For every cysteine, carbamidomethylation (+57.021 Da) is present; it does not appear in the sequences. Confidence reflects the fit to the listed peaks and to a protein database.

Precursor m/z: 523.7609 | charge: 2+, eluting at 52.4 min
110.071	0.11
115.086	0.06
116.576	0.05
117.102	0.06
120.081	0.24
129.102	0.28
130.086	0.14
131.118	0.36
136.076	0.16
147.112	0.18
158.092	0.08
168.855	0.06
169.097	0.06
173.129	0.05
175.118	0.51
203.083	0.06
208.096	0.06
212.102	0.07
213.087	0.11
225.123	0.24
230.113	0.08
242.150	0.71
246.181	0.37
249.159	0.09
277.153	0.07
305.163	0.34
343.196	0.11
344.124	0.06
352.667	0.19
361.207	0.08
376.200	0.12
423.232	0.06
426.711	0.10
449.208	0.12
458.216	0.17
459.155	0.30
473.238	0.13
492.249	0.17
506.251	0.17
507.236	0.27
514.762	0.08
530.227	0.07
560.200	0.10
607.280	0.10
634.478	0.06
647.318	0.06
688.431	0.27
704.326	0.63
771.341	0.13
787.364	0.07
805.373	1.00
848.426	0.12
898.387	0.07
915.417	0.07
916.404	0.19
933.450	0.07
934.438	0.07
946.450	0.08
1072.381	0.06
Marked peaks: {"y1-H2O": 129.102, "y1-NH3": 130.086, "y1": 147.112, "internal QT-H2O": 212.102, "internal PD": 213.087, "b2-NH3": 225.123, "internal QT": 230.113, "b2": 242.150, "y2": 246.181, "b3": 343.196, "internal PDM": 344.124, "y6(2+)": 352.667, "y3": 361.207, "y8-H2O(2+)": 458.216, "internal PDMD": 459.155, "y4": 492.249, "parent-H2O(2+)": 514.762, "y5": 607.280, "y6": 704.326, "y7-H2O": 787.364, "y7": 805.373, "y8-H2O": 915.417, "y8-NH3": 916.404}
ID: IQTPDMDVK
Assignment confidence: 0.99
Alternative assignments: none
PTMs: none
Calculated mass: 1045.5114 Da
Bonds covered: 7 of 8
Residues the ladder does not order: I1-Q2

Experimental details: Sample: Cricetulus griseus. Recorded for this sample: strain: CHO-K1 (monoclonal antibody producing); material: cells; medium: SFM-II; treatment: 37 °C (no shift). The proteins underwent trypsin digestion. The mass spectrometer used was Orbitrap Eclipse, with HCD as the fragmentation method.